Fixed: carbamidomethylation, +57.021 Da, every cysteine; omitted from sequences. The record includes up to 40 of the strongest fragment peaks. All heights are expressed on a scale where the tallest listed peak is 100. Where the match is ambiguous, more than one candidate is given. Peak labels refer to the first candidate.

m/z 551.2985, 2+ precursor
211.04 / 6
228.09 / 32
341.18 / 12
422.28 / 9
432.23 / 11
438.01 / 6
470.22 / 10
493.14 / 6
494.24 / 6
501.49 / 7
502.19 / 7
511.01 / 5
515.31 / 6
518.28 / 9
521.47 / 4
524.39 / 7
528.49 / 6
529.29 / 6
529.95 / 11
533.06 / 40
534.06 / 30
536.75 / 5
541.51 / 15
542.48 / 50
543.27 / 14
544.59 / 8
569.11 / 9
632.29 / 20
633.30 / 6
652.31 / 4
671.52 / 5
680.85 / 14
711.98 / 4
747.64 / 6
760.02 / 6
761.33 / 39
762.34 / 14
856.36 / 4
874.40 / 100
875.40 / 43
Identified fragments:
* 211.04 = b2-NH3
* 228.09 = b2
* 341.18 = b3
* 470.22 = b4
* 515.31 = y5-H2O
* 533.06 = y5
* 542.48 = precursor-H2O²⁺
* 632.29 = y6
* 633.30 = y6 isotope
* 761.33 = y7
* 762.34 = y7 isotope
* 874.40 = y8
* 875.40 = y8 isotope
Peptide call: VQLEVSEAAR
P(correct): 0.99
Modifications: none | Chemical formula: C46H80N14O17 | Calculated mass: 1100.5826 Da | Cleavages seen: 4 of 9 | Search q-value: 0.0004 | Measured neutral mass: 1100.582 Da

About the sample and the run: For digestion, trypsin was used. Recorded with CID fragmentation (instrument: LTQ Orbitrap Velos). Fragment m/z values are accurate only to about 0.5.